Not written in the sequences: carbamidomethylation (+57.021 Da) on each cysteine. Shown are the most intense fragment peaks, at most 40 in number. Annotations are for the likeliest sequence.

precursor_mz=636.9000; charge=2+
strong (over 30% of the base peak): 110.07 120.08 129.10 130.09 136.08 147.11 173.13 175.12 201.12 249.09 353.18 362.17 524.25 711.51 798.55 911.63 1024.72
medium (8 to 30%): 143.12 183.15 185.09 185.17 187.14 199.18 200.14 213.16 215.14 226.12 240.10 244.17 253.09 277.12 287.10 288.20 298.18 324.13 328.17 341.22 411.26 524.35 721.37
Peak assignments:
  147.11 y1 +K
  711.51 y6
  798.55 y7 +S
  911.63 y8 +I
  1024.72 y9 +L
  249.09 b2 +M[+15.9949]T
  362.17 b3 +L
  129.10 y1-H2O
  130.09 y1-NH3
  185.09 b2-CH4SO
  298.18 b3-CH4SO
  411.26 b4-CH4SO
Proposed peptide: M[+15.9949]TLISPIILKK (0.90)
Formula: C59H109N13O15S
Calculated monoisotopic mass: 1271.7887 Da
Error: -2.5 ppm
Intensity explained: 45%
Protein: Lysine-specific demethylase 4B (KDM4B, O94953)
Taxon: Homo sapiens
Precursor neutral mass: 1271.785 Da

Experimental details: Organism: Homo sapiens. Cleavage enzyme: trypsin. The data were collected using HCD fragmentation.